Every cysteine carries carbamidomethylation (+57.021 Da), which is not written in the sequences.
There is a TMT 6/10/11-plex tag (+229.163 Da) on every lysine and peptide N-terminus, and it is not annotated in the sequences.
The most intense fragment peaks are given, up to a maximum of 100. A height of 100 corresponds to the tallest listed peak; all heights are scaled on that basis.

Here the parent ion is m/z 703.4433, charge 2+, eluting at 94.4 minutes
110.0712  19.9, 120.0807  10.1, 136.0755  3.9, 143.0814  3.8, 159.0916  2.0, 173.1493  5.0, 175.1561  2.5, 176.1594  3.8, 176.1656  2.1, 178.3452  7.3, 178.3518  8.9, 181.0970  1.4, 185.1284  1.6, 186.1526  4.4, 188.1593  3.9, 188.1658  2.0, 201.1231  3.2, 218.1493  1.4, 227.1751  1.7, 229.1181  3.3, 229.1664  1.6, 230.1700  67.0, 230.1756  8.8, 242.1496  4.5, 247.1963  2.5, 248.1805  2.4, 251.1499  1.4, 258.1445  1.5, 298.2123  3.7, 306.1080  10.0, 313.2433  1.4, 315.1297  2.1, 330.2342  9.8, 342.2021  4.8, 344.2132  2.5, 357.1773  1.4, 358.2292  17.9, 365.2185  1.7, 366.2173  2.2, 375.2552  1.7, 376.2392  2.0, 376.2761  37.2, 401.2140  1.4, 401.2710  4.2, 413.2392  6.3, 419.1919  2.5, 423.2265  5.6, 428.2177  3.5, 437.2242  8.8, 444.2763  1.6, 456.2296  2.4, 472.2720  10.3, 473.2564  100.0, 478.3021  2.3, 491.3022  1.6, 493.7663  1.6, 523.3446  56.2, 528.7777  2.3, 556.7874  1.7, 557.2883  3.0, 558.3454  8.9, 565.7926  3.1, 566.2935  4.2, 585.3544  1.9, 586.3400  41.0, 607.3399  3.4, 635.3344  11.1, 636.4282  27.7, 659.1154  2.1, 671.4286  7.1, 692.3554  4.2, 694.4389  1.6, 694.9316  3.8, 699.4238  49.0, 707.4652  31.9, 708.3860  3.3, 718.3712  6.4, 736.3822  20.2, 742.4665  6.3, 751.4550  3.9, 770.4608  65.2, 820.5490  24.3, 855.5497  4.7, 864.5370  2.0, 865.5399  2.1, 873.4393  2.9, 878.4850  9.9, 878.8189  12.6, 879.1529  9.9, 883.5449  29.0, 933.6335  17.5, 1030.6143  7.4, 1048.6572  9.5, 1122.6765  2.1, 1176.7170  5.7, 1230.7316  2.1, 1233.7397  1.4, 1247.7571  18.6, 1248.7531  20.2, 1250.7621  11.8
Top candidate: QDLIALFK (confidence 90%); else QDILAIFK (confidence 10%)
These differ only by I and L, which have the same mass.
Modified residues: only the fixed ones
Precursor mass error: -1.8 ppm
Matched intensity: 66%
Backbone bonds with an ion: 7 of 7
Fragment matches for the leading candidate: 376.2761: y1 | 523.3446: y2 | 636.4282: y3 | 707.4652: y4 | 820.5490: y5 | 933.6335: y6 | 1048.6572: y7 | 358.2292: b1 | 473.2564: b2 | 586.3400: b3 | 699.4238: b4 | 770.4608: b5 | 883.5449: b6 | 1030.6143: b7 | 456.2296: b2-NH3 | 865.5399: b6-H2O | 330.2342: a1 | 558.3454: a3 | 671.4286: a4 | 742.4665: a5 | 855.5497: a6 | 694.4389: p-H2O^2 | 694.9316: p-NH3^2 | 185.1284: internal-IA | 201.1231: internal-DL-CO | 227.1751: internal-LI | 229.1181: internal-DL | 298.2123: internal-LIA | 342.2021: internal-DLI | 413.2392: internal-DLIA | 120.0807: Imm-F | 230.1700: cleaved tag

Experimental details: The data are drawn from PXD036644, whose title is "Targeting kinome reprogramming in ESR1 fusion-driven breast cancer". The study covers Homo sapiens and Mus musculus. Sample details: material: patient-derived xenograft tumor; clinical group: ER-positive breast cancer; fraction: 04. Enzymatic digestion was performed using trypsin. Spectra were acquired by HCD fragmentation; the instrument was LTQ Orbitrap.